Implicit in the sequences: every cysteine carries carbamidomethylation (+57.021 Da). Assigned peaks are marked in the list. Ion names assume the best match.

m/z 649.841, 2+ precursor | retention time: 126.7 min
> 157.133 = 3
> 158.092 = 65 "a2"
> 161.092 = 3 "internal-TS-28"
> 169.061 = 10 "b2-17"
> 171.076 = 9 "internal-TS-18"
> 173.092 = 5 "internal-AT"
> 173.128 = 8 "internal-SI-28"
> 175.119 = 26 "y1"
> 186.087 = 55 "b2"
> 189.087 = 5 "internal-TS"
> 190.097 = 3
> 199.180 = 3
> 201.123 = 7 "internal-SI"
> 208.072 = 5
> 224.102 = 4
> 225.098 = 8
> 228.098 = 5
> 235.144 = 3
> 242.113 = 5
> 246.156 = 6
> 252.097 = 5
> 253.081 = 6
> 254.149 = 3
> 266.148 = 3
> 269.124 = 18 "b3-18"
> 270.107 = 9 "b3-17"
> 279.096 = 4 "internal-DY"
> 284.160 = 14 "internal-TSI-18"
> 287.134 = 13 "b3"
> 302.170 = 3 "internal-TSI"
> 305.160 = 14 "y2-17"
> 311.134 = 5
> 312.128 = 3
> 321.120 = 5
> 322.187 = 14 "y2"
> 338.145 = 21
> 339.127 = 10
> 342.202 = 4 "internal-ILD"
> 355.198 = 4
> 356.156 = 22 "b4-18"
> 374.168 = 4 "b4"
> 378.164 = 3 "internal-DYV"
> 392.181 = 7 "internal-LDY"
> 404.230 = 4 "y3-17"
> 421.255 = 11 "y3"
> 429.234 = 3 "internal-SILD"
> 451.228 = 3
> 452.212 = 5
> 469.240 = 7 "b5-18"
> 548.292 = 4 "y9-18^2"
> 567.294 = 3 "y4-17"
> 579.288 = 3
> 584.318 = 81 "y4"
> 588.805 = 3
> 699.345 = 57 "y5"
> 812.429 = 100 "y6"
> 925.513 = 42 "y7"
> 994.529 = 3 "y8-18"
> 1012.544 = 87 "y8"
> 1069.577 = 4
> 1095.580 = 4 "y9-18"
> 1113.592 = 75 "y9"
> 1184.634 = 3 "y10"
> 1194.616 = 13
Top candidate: NATSILDYVFR, probability 0.99
Intensity explained: 85%; Cleavages seen: 10 of 10; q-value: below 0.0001; Source protein: Vitamin B12-dependent ribonucleotide reductase (nrdJ, Q5LRJ1); Location: 1052-1062; Measured neutral mass: 1297.667 Da

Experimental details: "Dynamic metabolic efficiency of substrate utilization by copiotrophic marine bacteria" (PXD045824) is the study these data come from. Species listed for the study: Alteromonas macleodii and Ruegeria pomeroyi DSS-3. Sample details: strain: DSS-3; material: cells; medium: glucose + acetate. The proteins were cleaved with trypsin. The instrument used was Orbitrap Fusion.